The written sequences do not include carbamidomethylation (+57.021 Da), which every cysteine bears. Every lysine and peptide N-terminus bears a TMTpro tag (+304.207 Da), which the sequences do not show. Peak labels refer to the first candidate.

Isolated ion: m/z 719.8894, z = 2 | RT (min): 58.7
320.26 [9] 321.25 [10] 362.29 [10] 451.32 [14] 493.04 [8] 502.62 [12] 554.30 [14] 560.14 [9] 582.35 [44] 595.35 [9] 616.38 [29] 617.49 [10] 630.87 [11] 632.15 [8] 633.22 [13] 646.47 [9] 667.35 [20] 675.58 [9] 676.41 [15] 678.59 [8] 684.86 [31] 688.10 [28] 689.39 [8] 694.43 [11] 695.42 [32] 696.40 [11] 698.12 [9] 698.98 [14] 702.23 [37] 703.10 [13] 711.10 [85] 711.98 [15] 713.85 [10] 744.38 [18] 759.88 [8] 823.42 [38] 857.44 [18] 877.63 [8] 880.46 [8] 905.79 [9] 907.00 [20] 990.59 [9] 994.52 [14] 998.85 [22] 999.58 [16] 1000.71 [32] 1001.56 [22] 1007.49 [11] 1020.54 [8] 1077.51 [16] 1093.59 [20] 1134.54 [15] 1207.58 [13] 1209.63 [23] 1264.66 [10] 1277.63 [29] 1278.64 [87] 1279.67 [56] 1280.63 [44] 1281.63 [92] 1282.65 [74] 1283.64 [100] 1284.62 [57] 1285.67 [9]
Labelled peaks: 362.29: b1; 554.30: a3; 582.35: b3; 616.38: y6; 617.49: y6 isotope; 667.35: a4; 695.42: b4; 696.40: b4 isotope; 711.10: precursor-H2O++; 744.38: y7; 823.42: b5; 857.44: y8; 880.46: b6; 994.52: b7; 1020.54: y9; 1077.51: y10; 1093.59: b8; 1207.58: b9; 1264.66: b10
Top hit: GGYLQGNVNGR
Confidence in the match: high
Formula: C55[13C]7H100N18[15N]2O19
Protein's organism: Homo sapiens
Observed mass: 1437.764 Da
Stretches of unproven order: none

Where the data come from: Species sampled: Homo sapiens. Enzyme: trypsin. Acquisition: CID on Q Exactive HF. Fragment tolerance: 0.5 m/z.